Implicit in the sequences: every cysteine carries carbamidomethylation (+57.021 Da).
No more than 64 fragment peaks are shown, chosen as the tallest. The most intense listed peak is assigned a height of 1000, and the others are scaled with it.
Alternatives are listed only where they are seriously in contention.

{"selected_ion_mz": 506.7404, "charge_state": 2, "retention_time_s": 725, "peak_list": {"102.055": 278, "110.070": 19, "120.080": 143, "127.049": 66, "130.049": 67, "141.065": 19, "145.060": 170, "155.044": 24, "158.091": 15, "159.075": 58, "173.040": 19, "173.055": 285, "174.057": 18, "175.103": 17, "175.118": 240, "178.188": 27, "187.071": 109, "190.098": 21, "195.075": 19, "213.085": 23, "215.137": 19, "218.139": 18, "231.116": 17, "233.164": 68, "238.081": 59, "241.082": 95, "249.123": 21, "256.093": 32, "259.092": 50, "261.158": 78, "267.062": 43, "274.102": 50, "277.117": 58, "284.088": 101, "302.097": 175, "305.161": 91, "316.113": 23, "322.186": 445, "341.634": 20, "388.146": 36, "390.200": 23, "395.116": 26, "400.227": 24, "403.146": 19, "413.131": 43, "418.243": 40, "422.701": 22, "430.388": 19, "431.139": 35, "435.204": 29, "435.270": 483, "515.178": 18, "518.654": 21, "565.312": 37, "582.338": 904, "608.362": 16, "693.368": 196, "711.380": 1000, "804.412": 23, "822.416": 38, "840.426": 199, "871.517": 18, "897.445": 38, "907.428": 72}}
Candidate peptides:
1) DGEEFLFR: very strong
Theoretical neutral mass: 1011.4662 Da
Precursor error: +0.1 ppm
Cleavages seen: 7 of 7
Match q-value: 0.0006
Stretches of unproven order: none
Interpreted peaks:
102.055 imm(E)
120.080 imm(F)
145.060 a2+
155.044 b2-H2O+
158.091 y1-NH3+
159.075 internal GE-CO
173.055 b2+
174.057 b2+ 13C
175.118 y1+
187.071 internal GE
233.164 internal FL-CO
241.082 internal EE-H2O
249.123 internal EF-CO
259.092 internal EE
261.158 internal FL
274.102 a3+
277.117 internal EF
284.088 b3-H2O+
302.097 b3+
305.161 y2-NH3+
316.113 internal GEE
322.186 y2+
390.200 internal EFL
403.146 a4+
413.131 b4-H2O+
418.243 y3-NH3+
431.139 b4+
435.270 y3+
565.312 y4-NH3+
582.338 y4+
693.368 y5-H2O+
711.380 y5+
822.416 y6-H2O+
840.426 y6+
897.445 y7+

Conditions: Protein cleavage by trypsin. Mass spectrometer: Orbitrap Fusion Lumos.